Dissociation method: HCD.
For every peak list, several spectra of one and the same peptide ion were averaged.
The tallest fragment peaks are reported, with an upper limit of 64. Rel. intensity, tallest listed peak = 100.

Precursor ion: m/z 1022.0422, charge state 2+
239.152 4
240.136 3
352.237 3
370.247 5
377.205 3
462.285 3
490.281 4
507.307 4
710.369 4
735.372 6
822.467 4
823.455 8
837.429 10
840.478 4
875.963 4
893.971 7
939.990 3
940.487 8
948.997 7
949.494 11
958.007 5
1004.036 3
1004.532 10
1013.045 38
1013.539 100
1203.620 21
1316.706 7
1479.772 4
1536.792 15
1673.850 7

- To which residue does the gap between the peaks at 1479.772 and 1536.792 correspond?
  With a residue mass of 57.021, glycine (G) matches the gap of 57.020.

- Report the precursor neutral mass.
  M = (m/z − 1.00728) × 2 = 2042.070 Da.

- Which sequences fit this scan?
  QKLHGYLPSRQPNFTEK, 99%

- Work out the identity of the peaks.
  {"239.152": "b2-H2O", "240.136": "b2-NH3", "352.237": "b3-H2O", "370.247": "b3", "377.205": "y3", "490.281": "b4-NH3", "507.307": "b4", "710.369": "b6-NH3", "735.372": "y6", "822.467": "b7-H2O", "823.455": "b7-NH3", "837.429": "y14 2+", "840.478": "b7", "875.963": "b15-NH3 2+", "893.971": "y15 2+", "939.990": "b16-H2O 2+", "940.487": "b16-NH3 2+", "948.997": "b16 2+", "949.494": "b16 2+ isotope", "1013.045": "precursor-H2O 2+", "1013.539": "precursor-NH3 2+", "1203.620": "y10", "1316.706": "y11", "1479.772": "y12", "1536.792": "y13", "1673.850": "y14"}

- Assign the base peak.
  Ion: precursor-NH3 2+. m/z: 1013.539. Corresponds to the whole peptide after loss of ammonia.

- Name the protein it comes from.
  Pyruvate dehydrogenase E1 component (aceE, P0AFG8), residues 457 to 473.

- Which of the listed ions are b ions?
  b3, b4, b7 and b16.